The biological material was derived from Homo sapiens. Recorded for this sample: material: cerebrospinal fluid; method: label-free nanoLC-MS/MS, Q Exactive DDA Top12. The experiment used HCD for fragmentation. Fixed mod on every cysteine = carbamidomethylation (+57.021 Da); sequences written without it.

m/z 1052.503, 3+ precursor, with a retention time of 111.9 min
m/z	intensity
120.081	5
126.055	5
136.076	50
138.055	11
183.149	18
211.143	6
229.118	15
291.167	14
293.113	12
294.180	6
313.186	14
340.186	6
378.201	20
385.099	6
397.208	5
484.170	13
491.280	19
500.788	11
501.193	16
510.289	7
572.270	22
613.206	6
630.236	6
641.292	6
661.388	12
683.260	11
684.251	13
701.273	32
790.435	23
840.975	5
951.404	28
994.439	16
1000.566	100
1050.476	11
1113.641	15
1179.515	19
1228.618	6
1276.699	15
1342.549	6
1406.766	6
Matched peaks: y3 at 291.167; y4 at 378.201; y5 at 491.280; y7 at 661.388; y8 at 790.435; y10 at 1000.566; y10²⁺ at 500.788; y11 at 1113.641; y12 at 1276.699; b5 at 501.193; b6 at 630.236; b7 at 701.273; b10 at 994.439; b4-NH3 at 385.099; b5-NH3 at 484.170; b6-NH3 at 613.206; b7-H2O at 683.260; b7-NH3 at 684.251; b13-NH3 at 1342.549; int LP-CO at 183.149; int LP at 211.143; int VE at 229.118; int YE at 293.113; int PPV at 294.180; int PIE at 340.186; int VEAP at 397.208; int PIEGL at 510.289; int PPVYD at 572.270; imm(Y) at 136.076
Putative IDs:
1. N[+0.9840]GDNVEAPPVYDSYEVEYLPIEGLLSSGK | 55%
2. NGDN[+0.9840]VEAPPVYDSYEVEYLPIEGLLSSGK | 35%
Source protein: Seizure protein 6 homolog (SEZ6, Q53EL9); Protein positions: 475-503